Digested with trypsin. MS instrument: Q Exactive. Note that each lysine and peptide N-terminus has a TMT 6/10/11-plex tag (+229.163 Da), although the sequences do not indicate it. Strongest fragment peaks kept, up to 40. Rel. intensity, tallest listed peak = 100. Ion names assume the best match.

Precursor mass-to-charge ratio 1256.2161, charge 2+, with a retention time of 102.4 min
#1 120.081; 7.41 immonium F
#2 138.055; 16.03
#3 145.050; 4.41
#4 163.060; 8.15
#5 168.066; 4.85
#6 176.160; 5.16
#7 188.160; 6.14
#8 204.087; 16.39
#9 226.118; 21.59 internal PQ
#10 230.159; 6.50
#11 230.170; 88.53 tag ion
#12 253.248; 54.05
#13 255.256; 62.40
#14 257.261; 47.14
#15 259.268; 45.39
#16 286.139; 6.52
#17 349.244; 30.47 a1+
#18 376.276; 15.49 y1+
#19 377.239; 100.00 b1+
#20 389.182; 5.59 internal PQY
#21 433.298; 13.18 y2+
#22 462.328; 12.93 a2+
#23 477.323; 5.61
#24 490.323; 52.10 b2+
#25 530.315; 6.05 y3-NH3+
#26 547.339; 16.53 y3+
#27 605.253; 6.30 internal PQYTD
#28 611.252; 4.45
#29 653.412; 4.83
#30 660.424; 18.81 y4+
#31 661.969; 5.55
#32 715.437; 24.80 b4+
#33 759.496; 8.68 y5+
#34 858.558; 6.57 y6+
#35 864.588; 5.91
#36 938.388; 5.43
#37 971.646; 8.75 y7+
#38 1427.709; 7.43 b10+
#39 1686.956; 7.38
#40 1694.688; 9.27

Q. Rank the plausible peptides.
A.
- FLPQYTDADFILVVLNGK: high, 99%

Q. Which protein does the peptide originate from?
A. Vicilin 47k (vc-2, D3VNE2, Pisum sativum), residues 82 to 99.

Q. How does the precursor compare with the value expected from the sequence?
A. The theoretical value, m/z 1256.2168, yields a relative error of -0.6 ppm.

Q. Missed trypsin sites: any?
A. No missed cleavages.